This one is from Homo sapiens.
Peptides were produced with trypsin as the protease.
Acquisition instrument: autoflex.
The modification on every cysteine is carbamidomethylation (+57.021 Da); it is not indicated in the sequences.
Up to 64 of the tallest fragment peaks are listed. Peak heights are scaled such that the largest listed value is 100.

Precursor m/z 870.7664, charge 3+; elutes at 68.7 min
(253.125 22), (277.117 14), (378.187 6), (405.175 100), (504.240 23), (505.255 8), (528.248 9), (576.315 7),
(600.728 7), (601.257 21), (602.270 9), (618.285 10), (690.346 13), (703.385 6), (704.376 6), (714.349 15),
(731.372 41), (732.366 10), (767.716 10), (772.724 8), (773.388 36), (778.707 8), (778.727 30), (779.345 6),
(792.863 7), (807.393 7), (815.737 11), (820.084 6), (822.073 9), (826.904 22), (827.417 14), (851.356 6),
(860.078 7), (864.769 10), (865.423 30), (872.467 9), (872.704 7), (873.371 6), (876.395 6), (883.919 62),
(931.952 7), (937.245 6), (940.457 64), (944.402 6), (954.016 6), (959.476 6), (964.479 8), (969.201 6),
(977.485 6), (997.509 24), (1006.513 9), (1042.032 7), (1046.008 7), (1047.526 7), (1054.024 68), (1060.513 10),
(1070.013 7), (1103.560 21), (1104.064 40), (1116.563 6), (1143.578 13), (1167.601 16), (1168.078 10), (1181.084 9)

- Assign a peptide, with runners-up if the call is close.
  * FEQVNLLDSNAVHHIIHDFQPH, probability 0.99

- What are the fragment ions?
  - y2, 253.125
- y4, 528.248
- y8, 1006.513
- y9, 1143.578
- y11(2+), 690.346
- y15(2+), 883.919
- y16(2+), 940.457
- y18(2+), 1054.024
- y19(2+), 1103.560
- y20(2+), 1167.601
- y20(3+), 778.727
- b2, 277.117
- b3, 405.175
- b4, 504.240
- b5, 618.285
- b6, 731.372
- b8, 959.476
- b18(2+), 1042.032
- y7-17, 876.395
- y16-17(2+), 931.952
- b5-17, 601.257
- b6-17, 714.349
- b7-17, 827.417
- parent-18(3+), 864.769
- y19(2+) 13C, 1104.064